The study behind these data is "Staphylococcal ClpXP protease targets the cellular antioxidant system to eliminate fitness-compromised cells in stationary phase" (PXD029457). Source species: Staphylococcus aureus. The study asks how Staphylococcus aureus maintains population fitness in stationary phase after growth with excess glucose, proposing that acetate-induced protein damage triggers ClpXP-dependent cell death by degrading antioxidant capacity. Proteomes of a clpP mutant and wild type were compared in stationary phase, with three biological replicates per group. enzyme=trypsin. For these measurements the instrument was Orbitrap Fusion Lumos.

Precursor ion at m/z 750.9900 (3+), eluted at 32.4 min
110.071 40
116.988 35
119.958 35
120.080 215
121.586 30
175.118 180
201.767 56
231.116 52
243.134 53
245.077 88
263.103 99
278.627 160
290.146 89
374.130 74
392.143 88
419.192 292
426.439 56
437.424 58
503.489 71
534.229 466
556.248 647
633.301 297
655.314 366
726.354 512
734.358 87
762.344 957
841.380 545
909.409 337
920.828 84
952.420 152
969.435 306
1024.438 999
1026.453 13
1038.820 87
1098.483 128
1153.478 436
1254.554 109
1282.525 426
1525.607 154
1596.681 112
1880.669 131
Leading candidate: RFDDVEFDEEQDAVHEDR, high
Mods: none
Precursor error: +0.9 ppm
Share of listed intensity explained: 87%
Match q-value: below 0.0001
Source protein: 3-hydroxy-3-methylglutaryl CoA synthase (mvaS, A0A0H3JTD9)
Protein's organism: Staphylococcus aureus
Precursor neutral mass: 2249.948 Da
Order not shown by the fragments: R1-D4
Marked peaks:
110.071 40 immonium H
116.988 35 none
119.958 35 none
120.080 215 immonium F
121.586 30 none
175.118 180 y1
201.767 56 none
231.116 52 none
243.134 53 none
245.077 88 int DE
263.103 99 int FD
278.627 160 y4++
290.146 89 y2
374.130 74 none
392.143 88 int EFD
419.192 292 y3
426.439 56 none
437.424 58 none
503.489 71 none
534.229 466 b4
556.248 647 y4
633.301 297 b5
655.314 366 y5
726.354 512 y6
734.358 87 none
762.344 957 b6
841.380 545 y7
909.409 337 b7
920.828 84 none
952.420 152 y8-NH3
969.435 306 y8
1024.438 999 b8
1026.453 13 none
1038.820 87 none
1098.483 128 y9
1153.478 436 b9
1254.554 109 none
1282.525 426 b10
1525.607 154 b12
1596.681 112 none
1880.669 131 none